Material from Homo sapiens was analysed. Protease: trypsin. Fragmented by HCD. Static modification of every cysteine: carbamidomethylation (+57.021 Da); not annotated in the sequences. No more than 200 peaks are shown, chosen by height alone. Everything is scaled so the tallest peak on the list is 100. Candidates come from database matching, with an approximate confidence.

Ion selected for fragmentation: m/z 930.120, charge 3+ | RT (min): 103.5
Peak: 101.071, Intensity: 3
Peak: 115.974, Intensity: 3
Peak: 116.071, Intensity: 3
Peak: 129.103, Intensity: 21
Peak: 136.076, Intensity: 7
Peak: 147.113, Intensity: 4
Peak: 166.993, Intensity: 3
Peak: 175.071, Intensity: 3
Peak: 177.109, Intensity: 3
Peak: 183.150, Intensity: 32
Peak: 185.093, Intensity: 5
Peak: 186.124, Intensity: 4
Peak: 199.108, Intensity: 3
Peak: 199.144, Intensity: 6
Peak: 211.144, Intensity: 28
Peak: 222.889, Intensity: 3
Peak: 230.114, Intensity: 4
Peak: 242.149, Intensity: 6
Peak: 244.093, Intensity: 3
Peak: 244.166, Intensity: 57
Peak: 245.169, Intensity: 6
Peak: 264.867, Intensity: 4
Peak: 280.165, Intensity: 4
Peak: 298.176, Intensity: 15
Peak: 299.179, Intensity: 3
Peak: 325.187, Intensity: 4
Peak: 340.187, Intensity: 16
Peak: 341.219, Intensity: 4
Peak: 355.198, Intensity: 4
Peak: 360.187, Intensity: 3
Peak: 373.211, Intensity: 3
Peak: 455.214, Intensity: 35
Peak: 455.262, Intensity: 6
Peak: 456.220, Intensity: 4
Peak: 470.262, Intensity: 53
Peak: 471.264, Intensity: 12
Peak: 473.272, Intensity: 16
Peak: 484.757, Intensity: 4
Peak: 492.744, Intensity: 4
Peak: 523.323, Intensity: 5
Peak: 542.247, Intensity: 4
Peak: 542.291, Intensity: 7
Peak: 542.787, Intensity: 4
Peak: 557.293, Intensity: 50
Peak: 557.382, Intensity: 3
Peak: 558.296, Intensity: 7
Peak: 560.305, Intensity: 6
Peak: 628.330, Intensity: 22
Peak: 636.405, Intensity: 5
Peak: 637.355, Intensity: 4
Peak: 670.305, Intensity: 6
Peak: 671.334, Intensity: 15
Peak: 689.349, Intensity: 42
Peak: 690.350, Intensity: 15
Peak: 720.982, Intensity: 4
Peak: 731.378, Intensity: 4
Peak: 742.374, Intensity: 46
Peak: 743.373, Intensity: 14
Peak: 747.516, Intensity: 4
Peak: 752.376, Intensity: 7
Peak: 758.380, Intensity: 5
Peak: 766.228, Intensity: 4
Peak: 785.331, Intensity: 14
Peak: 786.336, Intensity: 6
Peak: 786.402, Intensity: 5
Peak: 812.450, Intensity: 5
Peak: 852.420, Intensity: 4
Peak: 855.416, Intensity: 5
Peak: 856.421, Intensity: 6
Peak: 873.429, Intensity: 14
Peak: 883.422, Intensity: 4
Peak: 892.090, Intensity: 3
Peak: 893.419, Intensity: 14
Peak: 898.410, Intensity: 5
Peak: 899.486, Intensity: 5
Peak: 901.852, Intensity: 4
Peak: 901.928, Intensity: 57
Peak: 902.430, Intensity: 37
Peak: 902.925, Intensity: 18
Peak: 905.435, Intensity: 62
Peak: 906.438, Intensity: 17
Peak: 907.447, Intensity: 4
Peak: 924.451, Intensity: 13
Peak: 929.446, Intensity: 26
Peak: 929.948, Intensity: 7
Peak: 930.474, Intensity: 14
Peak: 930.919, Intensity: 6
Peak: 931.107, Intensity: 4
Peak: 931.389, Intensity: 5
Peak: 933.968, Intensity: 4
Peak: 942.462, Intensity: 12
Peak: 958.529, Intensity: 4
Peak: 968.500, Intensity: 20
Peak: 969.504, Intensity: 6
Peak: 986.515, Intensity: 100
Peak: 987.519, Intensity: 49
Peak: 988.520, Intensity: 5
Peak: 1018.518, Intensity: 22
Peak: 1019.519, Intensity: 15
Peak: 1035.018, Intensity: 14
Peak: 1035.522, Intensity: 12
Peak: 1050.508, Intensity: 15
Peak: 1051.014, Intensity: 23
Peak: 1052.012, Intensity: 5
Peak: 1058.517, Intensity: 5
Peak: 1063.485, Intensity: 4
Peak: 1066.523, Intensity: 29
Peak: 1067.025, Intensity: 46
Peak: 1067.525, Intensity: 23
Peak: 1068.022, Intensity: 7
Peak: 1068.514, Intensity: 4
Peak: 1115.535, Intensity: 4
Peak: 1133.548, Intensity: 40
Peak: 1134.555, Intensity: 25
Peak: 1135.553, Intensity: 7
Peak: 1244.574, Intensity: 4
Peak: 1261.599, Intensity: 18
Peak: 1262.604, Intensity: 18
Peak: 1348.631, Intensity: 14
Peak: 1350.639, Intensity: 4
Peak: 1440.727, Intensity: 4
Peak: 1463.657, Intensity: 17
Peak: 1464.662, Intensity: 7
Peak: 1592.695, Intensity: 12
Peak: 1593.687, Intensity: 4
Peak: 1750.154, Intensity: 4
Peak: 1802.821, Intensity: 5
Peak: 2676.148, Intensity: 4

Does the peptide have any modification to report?
No, none.

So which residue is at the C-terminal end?
Residue: lysine (K).

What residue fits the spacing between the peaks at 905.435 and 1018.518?
Difference 113.083, in line with leucine or isoleucine (L/I) (residue mass 113.084).

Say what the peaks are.
147.113 is y1 | 244.166 is y2 | 373.211 is y3 | 470.262 is y4 | 557.293 is y5 | 628.330 is y6 | 742.374 is y7 | 905.435 is y8 | 1018.518 is y9 | 1133.548 is y10 | 1261.599 is y11 | 1348.631 is y12 | 1463.657 is y13 | 1592.695 is y14 | 1802.821 is y16 | 901.928 is y16^2+ | 1050.508 is y19^2+ | 175.071 is b2 | 360.187 is b4 | 473.272 is b5 | 560.305 is b6 | 689.349 is b7 | 786.402 is b8 | 873.429 is b9 | 986.515 is b10 | 542.291 is b11^2+ | 1440.727 is b14 | 942.462 is b18^2+ | 129.103 is y1-H2O | 355.198 is y3-H2O | 1115.535 is y10-H2O | 1244.574 is y11-NH3 | 893.419 is y16-NH3^2+ | 455.262 is b5-H2O | 671.334 is b7-H2O | 855.416 is b9-H2O | 968.500 is b10-H2O | 484.757 is b10-H2O^2+ | 924.451 is precursor-NH3^3+ | 183.150 is int LP-CO | 185.093 is int PS | 186.124 is int GK | 211.144 is int LP | 244.093 is int QD | 280.165 is int PSL-H2O | 298.176 is int PSL | 340.187 is int PIE | 455.214 is int PIED | 542.247 is int PIEDS | 637.355 is int PSLPIE | 670.305 is int PIEDSQ | 101.071 is immonium Q | 136.076 is immonium Y | 245.169 is y2 isotope | 299.179 is int PSL isotope | 456.220 is int PIED isotope | 471.264 is y4 isotope | 542.787 is b11^2+ isotope | 558.296 is y5 isotope | 690.350 is b7 isotope | 743.373 is y7 isotope | 902.430 is y16^2+ isotope | 902.925 is y16^2+ 2nd isotope | 906.438 is y8 isotope | 907.447 is y8 2nd isotope | 969.504 is b10-H2O isotope | 987.519 is b10 isotope | 988.520 is b10 2nd isotope | 1019.519 is y9 isotope | 1051.014 is y19^2+ isotope | 1134.555 is y10 isotope | 1135.553 is y10 2nd isotope | 1262.604 is y11 isotope | 1464.662 is y13 isotope | 1593.687 is y14 isotope

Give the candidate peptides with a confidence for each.
SSGKLSEPSLPIEDSQDLYNASPEPK
Reliability: 0.99
Close rivals: nothing close

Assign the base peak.
Ion b10 is the peak at m/z 986.515: the first 10 residues (SSGKLSEPSL), charge 1+.

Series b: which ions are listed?
b2, b4, b5, b6, b7, b8, b9, b10, b11, b14 and b18.